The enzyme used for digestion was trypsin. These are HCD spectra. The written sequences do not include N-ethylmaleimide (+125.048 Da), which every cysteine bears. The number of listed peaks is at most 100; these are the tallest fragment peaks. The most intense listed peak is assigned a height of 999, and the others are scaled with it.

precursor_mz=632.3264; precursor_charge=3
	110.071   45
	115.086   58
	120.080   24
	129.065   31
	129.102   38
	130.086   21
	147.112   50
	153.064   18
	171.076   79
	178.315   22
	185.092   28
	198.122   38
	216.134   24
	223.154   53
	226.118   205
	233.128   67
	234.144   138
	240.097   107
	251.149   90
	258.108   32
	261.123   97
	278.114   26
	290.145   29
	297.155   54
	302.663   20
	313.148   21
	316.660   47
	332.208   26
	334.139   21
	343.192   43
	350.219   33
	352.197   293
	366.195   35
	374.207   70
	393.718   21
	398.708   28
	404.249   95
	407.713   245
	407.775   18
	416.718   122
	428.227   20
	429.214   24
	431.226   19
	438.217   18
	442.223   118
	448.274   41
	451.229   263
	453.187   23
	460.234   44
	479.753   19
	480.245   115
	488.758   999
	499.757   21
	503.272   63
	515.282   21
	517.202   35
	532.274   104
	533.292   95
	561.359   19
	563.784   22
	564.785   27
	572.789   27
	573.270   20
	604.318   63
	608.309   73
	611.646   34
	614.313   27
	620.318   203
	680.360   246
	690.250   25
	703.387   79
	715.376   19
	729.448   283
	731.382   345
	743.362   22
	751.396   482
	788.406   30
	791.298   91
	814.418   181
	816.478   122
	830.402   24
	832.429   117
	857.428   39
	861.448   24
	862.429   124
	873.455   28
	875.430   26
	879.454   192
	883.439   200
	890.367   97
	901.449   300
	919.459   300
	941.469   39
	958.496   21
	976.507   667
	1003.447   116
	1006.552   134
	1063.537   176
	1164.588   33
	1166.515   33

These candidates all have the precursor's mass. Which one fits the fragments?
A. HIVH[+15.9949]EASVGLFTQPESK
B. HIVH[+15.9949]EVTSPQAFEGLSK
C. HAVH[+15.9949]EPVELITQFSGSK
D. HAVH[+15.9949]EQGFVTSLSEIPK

The answer is HIVH[+15.9949]EVTSPQAFEGLSK, option B. Tally of matched b and y ions: 8 for A, 24 for B, 3 for C and 2 for D.

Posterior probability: 90%
Marked peaks: 110.07 = imm H | 120.08 = imm F | 129.10 = y1-18 | 130.09 = y1-17 | 147.11 = y1 | 185.09 = internal SP | 198.12 = internal PQ-28 | 216.13 = y2-18 | 223.15 = a2 | 226.12 = internal PQ | 234.14 = y2 | 251.15 = b2 | 297.16 = internal PQA | 313.15 = internal SPQ | 316.66 = b5^2+ | 332.21 = b3-18 | 334.14 = internal FEG | 350.22 = b3 | 366.20 = b6^2+ | 404.25 = y4 | 407.71 = b7-18^2+ | 416.72 = b7^2+ | 431.23 = y8-18^2+ | 451.23 = b8-18^2+ | 460.23 = b8^2+ | 479.75 = y9-18^2+ | 480.25 = y9-17^2+ | 488.76 = y9^2+ | 499.76 = b9-18^2+ | 503.27 = b4 | 515.28 = y5-18 | 532.27 = y10^2+ | 533.29 = y5 | 563.78 = b10-18^2+ | 572.79 = b10^2+ | 608.31 = b11^2+ | 680.36 = y6 | 703.39 = a6 | 731.38 = b6 | 751.40 = y7 | 814.42 = b7-18 | 832.43 = b7 | 861.45 = y8-18 | 862.43 = y8-17 | 879.45 = y8 | 901.45 = b8-18 | 919.46 = b8 | 958.50 = y9-18 | 976.51 = y9 | 1063.54 = y10 | 1164.59 = y11